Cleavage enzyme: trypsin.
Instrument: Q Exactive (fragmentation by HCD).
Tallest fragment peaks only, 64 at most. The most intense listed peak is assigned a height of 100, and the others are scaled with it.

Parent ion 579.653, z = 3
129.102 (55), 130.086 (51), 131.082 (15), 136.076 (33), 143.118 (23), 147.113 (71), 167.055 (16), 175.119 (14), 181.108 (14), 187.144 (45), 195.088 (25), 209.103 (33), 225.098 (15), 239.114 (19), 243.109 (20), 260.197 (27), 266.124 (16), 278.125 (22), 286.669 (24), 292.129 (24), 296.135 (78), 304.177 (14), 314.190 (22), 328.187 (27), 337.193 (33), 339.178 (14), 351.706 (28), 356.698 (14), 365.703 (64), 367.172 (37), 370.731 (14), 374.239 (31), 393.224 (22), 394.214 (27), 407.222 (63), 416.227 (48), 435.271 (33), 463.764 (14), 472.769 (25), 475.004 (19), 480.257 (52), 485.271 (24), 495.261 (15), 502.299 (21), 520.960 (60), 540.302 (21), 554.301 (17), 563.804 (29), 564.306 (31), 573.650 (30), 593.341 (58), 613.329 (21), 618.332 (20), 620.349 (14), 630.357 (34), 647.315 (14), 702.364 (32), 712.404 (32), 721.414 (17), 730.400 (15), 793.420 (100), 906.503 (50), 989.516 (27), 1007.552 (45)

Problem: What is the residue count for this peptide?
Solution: A total of 15 residues.

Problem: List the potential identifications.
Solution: TGHALLHTLYQQNIK [99%]

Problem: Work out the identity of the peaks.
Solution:
  129.102 y1-H2O
  130.086 y1-NH3
  131.082 a2
  136.076 immonium Y
  147.113 y1
  181.108 int(HA-CO)
  195.088 int(GH)
  209.103 int(HA)
  239.114 int(HT)
  243.109 int(QN)
  260.197 y2
  266.124 int(GHA)
  278.125 b3-H2O
  292.129 int(YQ)
  296.135 b3
  339.178 a4
  356.698 b7-H2O 2+
  365.703 b7 2+
  367.172 b4
  374.239 y3
  407.222 b8-H2O 2+
  416.227 b8 2+
  435.271 int(HALL)
  463.764 b9-H2O 2+
  472.769 b9 2+
  480.257 b5
  485.271 y4-NH3
  502.299 y4
  554.301 b10 2+
  563.804 y9-H2O 2+
  564.306 y9-H2O 2+ 13C
  573.650 prec-H2O 3+
  593.341 b6
  613.329 y5-NH3
  618.332 b11 2+
  620.349 y10-H2O 2+
  630.357 y5
  712.404 y12-H2O 2+
  721.414 y12 2+
  730.400 b7
  793.420 y6
  906.503 y7
  1007.552 y8